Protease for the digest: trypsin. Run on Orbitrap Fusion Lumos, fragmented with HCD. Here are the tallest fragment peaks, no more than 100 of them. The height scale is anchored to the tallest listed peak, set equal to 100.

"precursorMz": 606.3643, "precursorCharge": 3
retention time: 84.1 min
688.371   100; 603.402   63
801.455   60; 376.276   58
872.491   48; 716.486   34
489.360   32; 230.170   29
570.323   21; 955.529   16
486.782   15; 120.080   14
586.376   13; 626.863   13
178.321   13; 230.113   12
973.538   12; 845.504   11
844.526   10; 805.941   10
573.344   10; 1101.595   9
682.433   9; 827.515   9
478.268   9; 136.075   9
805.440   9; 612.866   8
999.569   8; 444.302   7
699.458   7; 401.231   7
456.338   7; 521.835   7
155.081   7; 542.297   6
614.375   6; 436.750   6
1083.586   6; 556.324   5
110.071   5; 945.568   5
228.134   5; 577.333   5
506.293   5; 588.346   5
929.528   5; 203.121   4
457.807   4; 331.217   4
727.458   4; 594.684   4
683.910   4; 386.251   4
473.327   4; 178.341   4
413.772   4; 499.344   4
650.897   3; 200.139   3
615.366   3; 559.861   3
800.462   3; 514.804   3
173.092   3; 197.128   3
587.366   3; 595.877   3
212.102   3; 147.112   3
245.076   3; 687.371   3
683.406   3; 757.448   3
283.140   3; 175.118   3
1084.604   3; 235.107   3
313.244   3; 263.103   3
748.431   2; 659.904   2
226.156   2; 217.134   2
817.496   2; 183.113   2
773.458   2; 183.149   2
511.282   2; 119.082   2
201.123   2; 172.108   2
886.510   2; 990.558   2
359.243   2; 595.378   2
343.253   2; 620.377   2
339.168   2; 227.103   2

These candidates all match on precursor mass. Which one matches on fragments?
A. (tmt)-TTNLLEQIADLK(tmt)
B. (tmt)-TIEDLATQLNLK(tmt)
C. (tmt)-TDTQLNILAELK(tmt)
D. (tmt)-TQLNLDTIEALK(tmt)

B, sequence (tmt)-TIEDLATQLNLK(tmt). Matches among the b and y ions: 3 for A, 12 for B, 3 for C and 3 for D.

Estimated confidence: 99%
Identified fragments: internal AT-H2O 155.081, internal AT 173.092, internal LN-CO 200.139, internal TQ-H2O 212.102, internal LN 228.134, internal TQ 230.113, whole tag 230.170, internal ED 245.076, b1 331.217, y1 376.276, b2 444.302, y2 489.360, b3 573.344, y3-NH3 586.376, y3 603.402, b4 688.371, y4-NH3 699.458, y4 716.486, a5 773.458, b5 801.455, y5-NH3 827.515, b6 872.491, b7-H2O 955.529, b7 973.538, b8-H2O 1083.586, b8 1101.595